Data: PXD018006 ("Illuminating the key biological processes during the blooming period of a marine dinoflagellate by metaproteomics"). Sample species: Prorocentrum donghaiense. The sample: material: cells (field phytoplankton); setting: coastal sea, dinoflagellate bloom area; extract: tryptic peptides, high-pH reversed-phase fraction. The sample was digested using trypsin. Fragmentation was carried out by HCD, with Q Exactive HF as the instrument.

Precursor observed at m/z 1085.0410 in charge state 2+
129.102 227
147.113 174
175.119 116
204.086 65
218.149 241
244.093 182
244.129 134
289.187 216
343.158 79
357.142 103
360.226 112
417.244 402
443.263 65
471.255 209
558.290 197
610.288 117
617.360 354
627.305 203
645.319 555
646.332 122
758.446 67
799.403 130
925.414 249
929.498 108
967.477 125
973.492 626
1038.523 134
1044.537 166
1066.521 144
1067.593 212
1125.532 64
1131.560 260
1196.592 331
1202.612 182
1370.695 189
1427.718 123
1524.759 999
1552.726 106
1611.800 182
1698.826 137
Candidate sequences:
#1 KN[Deamidated]QVSSPGPAASAPSGDSIGAAAK 95%
Modifications: deamidation on N2; Calculated mass: 2168.0709 Da; Explained intensity: 85%; Precursor neutral mass: 2168.067 Da
Identified fragments: 1524.759 (y18), 973.492 (y11), 645.319 (b6), 417.244 (y5), 617.360 (y7), 1196.592 (b13), 1131.560 (y13), 218.149 (y2), 129.102 (y1-H2O), 289.187 (y3), 471.255 (b4), 627.305 (b6-H2O), 558.290 (b5), 1370.695 (y16), 1611.800 (y19), 1202.612 (y14), 244.093 (internal-N[Deamidated]Q), 147.113 (y1), 1044.537 (y12), 1698.826 (y20), 244.129 (b2), 1038.523 (b11), 799.403 (b8), 967.477 (b10), 1427.718 (y17), 360.226 (y4), 1552.726 (b17), 357.142 (internal-PSGD), 343.158 (internal-N[Deamidated]QV), 443.263 (a4)